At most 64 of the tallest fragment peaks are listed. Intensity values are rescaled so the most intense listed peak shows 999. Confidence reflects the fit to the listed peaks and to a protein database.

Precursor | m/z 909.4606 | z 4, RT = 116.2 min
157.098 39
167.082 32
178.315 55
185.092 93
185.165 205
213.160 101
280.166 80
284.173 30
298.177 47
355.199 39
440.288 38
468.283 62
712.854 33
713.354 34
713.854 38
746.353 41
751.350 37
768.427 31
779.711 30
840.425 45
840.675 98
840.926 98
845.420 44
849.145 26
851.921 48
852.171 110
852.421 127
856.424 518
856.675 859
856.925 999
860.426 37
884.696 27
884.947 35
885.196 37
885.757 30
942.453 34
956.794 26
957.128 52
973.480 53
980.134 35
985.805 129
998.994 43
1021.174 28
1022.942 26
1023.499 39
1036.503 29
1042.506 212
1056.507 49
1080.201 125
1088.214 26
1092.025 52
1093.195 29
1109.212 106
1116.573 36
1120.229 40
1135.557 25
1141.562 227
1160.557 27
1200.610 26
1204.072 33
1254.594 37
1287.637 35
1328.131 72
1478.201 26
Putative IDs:
  VLPSLGISNVFTSHADLSGISN[Deamidated]HSNIQVSEM[Oxidation]VHK (fairly high)
PTMs: deamidation on N22 and oxidation on M31
Calculated monoisotopic mass: 3633.8097 Da
Error: +1.0 ppm
Explained intensity: 79%
Bond coverage: 23 of 33
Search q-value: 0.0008
Taxon: Homo sapiens
Precursor neutral mass: 3633.813 Da
Stretches of unproven order: N9-V10, S18-N22, N25-I26, S29-V32, H33-K34
Peak annotations:
856.93  y32^4 iso2
856.68  y32^4 iso1
856.42  y32^4
1141.56  y32^3
1042.51  y29^3
185.17  a2
985.81  y27^3
1080.20  y30^3
1109.21  y31^3
213.16  b2
280.17  LPS-H2O internal
1328.13  y24^2
468.28  PSLGI internal
973.48  y8
1092.03  y20^2
957.13  y26^3 iso1
1056.51  y19^2
298.18  LPS internal
845.42  y7
998.99  y18^2
746.35  y6
1023.50  y28^3
355.20  PSLG internal
713.85  y12^2 iso2
885.20  y33^4 iso2
1254.59  y23^2
884.95  y33^4 iso1
1287.64  y11
713.35  y12^2 iso1
942.45  y17^2
1204.07  y22^2
712.85  y12^2
284.17  y2
885.76  y24^3
1160.56  y21^2
884.70  y33^4
956.79  y26^3
1200.61  y10
1478.20  y27^2

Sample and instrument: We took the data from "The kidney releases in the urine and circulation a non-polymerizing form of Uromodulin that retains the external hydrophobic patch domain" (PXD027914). The sample material stems from Homo sapiens. Sample details: method: Orbitrap Fusion Lumos, trypsin digest, EThcD. For digestion, trypsin was used. Method used for fragmentation: HCD.